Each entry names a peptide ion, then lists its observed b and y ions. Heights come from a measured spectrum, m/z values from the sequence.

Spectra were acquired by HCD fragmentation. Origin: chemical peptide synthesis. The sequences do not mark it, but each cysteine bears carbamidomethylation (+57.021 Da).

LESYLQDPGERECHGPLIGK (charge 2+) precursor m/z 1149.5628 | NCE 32
mz[243.134] = 9 b2
mz[317.218] = 8 y3
mz[330.166] = 10 b3
mz[493.229] = 12 b4
mz[527.355] = 25 y5
mz[584.377] = 34 y6
mz[606.313] = 14 b5
mz[725.367] = 100 y13²⁺
mz[849.399] = 69 b7
mz[886.389] = 9 b15²⁺
mz[991.457] = 47 b17²⁺
mz[1028.500] = 9 y18²⁺
mz[1047.999] = 58 b18²⁺
mz[1449.727] = 94 y13

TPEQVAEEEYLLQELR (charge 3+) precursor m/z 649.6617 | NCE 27
mz[175.119] = 11 y1
mz[288.203] = 13 y2
mz[329.698] = 9 y5²⁺
mz[386.240] = 9 y6²⁺
mz[417.246] = 24 y3
mz[467.771] = 5 y7²⁺
mz[545.304] = 74 y4
mz[555.277] = 11 b5
mz[626.314] = 12 b6
mz[658.388] = 100 y5
mz[755.357] = 13 b7
mz[771.472] = 41 y6
mz[884.400] = 12 b8
mz[934.536] = 20 y7
mz[1013.442] = 66 b9
mz[1176.505] = 33 b10
mz[1289.590] = 9 b11

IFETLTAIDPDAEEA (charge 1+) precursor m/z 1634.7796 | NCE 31
mz[261.160] = 27 b2
mz[390.202] = 27 b3
mz[419.177] = 6 y4
mz[491.250] = 42 b4
mz[604.334] = 18 b5
mz[631.257] = 100 y6
mz[705.382] = 13 b6
mz[746.284] = 21 y7
mz[776.419] = 39 b7
mz[889.503] = 9 b8

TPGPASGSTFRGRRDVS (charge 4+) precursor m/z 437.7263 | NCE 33
mz[106.050] = 4 y1
mz[199.108] = 9 b2
mz[205.118] = 1 y2
mz[256.129] = 3 b3
mz[345.188] = 1 y6²⁺
mz[365.200] = 1 y9³⁺
mz[413.218] = 5 y11³⁺
mz[424.219] = 1 b5
mz[442.229] = 11 y12³⁺
mz[465.908] = 23 y13³⁺
mz[476.246] = 2 y4
mz[496.773] = 1 y8²⁺
mz[498.259] = 67 y14³⁺
mz[517.266] = 100 y15³⁺
mz[530.265] = 1 b11²⁺
mz[547.297] = 3 y9²⁺
mz[549.617] = 7 y16³⁺
mz[590.813] = 3 y10²⁺
mz[619.323] = 12 y11²⁺
mz[632.347] = 2 y5
mz[662.839] = 35 y12²⁺
mz[689.369] = 7 y6
mz[698.358] = 41 y13²⁺
mz[746.884] = 4 y14²⁺
mz[775.395] = 8 y15²⁺

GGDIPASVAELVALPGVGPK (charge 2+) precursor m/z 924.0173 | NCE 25
mz[147.113] = 9 y1
mz[230.077] = 20 b3
mz[244.166] = 15 y2
mz[301.187] = 26 y3
mz[343.161] = 31 b4
mz[511.251] = 13 b6
mz[554.330] = 100 y6
mz[667.414] = 41 y7
mz[697.352] = 32 b8
mz[738.451] = 69 y8
mz[752.940] = 85 y16²⁺
mz[768.389] = 14 b9
mz[837.519] = 51 y9
mz[897.431] = 24 b10
mz[950.603] = 24 y10
mz[1010.515] = 28 b11
mz[1079.646] = 47 y11
mz[1109.584] = 31 b12
mz[1150.683] = 54 y12
mz[1180.621] = 15 b13
mz[1293.705] = 20 b14
mz[1504.873] = 36 y16

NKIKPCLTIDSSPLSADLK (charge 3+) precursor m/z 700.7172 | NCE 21
mz[147.113] = 11 y1
mz[243.145] = 32 b2
mz[260.197] = 30 y2
mz[356.229] = 25 b3
mz[372.219] = 28 y7²⁺
mz[375.224] = 5 y3
mz[415.735] = 7 y8²⁺
mz[427.749] = 15 b7²⁺
mz[446.261] = 5 y4
mz[478.273] = 39 b8²⁺
mz[484.324] = 11 b4
mz[533.293] = 10 y5
mz[534.815] = 65 b9²⁺
mz[573.306] = 9 y11²⁺
mz[592.329] = 79 b10²⁺
mz[623.830] = 4 y12²⁺
mz[635.845] = 32 b11²⁺
mz[646.377] = 6 y6
mz[679.361] = 85 b12²⁺
mz[680.372] = 27 y13²⁺
mz[727.887] = 3 b13²⁺
mz[743.430] = 100 y7
mz[784.429] = 6 b14²⁺
mz[808.914] = 23 y15²⁺
mz[827.945] = 4 b15²⁺
mz[830.462] = 28 y8
mz[854.492] = 6 b7
mz[863.464] = 3 b16²⁺
mz[872.961] = 18 y16²⁺
mz[917.494] = 39 y9
mz[920.977] = 25 b17²⁺
mz[929.503] = 59 y17²⁺
mz[955.539] = 8 b8
mz[977.519] = 9 b18²⁺
mz[1032.521] = 64 y10
mz[1068.623] = 4 b9
mz[1145.605] = 19 y11
mz[1246.652] = 7 y12
mz[1357.714] = 4 b12
mz[1359.737] = 2 y13

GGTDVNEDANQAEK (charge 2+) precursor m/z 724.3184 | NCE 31
mz[115.050] = 3 b2
mz[147.113] = 9 y1
mz[216.098] = 11 b3
mz[276.155] = 7 y2
mz[331.125] = 40 b4
mz[347.193] = 16 y3
mz[430.193] = 16 b5
mz[475.251] = 8 y4
mz[509.725] = 2 y9²⁺
mz[544.236] = 2 b6
mz[559.260] = 2 y10²⁺
mz[589.294] = 13 y5
mz[660.331] = 23 y6
mz[667.297] = 1 y12²⁺
mz[673.279] = 5 b7
mz[775.358] = 43 y7
mz[904.401] = 31 y8
mz[1018.444] = 100 y9
mz[1117.512] = 20 y10
mz[1232.539] = 10 y11